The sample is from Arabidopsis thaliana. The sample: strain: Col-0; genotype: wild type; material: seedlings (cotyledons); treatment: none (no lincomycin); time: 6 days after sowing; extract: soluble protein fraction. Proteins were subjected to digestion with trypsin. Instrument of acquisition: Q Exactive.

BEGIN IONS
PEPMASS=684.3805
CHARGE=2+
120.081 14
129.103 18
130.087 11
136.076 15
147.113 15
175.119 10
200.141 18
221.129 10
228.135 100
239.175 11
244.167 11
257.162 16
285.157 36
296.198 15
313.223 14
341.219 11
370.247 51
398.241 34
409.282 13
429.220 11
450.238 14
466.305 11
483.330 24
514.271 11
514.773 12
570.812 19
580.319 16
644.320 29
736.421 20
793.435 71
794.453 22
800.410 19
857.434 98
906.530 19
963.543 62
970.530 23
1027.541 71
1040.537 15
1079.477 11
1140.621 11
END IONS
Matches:
1. GGILGLGGVGHM[Oxidation]GVK [99%]
Share of listed intensity explained: 74%
Bond coverage: 8 of 14
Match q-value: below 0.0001
Precursor neutral mass: 1366.746 Da
Order taken from the database: G1-I3, G8-V9, G10-H11, M12-V14
Matched peaks: {"129.10": "y1-H2O", "130.09": "y1-NH3", "147.11": "y1", "200.14": "a3", "228.14": "b3", "285.16": "int(GLGG)", "313.22": "a4", "341.22": "b4", "370.25": "a5", "398.24": "b5", "429.22": "y9(2+)", "450.24": "y4", "514.27": "y11(2+)", "514.77": "y11(2+)+i", "570.81": "y12(2+)", "580.32": "y6-CH4SO", "644.32": "y6", "793.44": "y9-CH4SO", "800.41": "y8", "857.43": "y9", "963.54": "y11-CH4SO", "1027.54": "y11", "1140.62": "y12"}